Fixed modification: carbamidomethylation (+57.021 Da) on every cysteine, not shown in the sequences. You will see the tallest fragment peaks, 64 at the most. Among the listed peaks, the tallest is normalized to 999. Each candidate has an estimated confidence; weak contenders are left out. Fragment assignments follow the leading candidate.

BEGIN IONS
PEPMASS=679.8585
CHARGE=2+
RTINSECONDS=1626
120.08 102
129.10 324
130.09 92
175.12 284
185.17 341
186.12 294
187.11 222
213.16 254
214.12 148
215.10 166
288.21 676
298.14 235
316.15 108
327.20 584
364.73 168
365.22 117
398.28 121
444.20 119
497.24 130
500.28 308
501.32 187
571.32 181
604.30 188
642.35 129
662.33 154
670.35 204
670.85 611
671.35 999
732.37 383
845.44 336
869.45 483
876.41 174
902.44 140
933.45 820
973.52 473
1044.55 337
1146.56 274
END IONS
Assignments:
m/z 175.12: y1 +R
m/z 288.21: y2 +I
m/z 500.28: y4 +PD
m/z 571.32: y5 +A
m/z 642.35: y6 +A
m/z 876.41: y8 +SM[+15.9949]
m/z 933.45: y9 +G
m/z 1146.56: y11 +NV
m/z 213.16: b2 +LV
m/z 327.20: b3 +N
m/z 869.45: y9-CH4SO
m/z 185.17: a2
m/z 670.85: precursor-H2O++
m/z 671.35: precursor-NH3++
m/z 186.12: int. VN-CO
m/z 214.12: int. VN
Ranked matches:
- LVNVGSM[+15.9949]AAPDIR (confidence 0.99)
Molecular formula: C57H99N17O19S | Calculated mass: 1357.7024 Da | Intensity explained: 60% | Bonds covered: 9 of 12 | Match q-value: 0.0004 | Measured neutral mass: 1357.702 Da | Order not fixed by the main ion series: L1-V2, S6-M7, P10-D11

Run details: Proteolysis was carried out with trypsin. Mass spectrometer LTQ Orbitrap Elite, fragmentation HCD.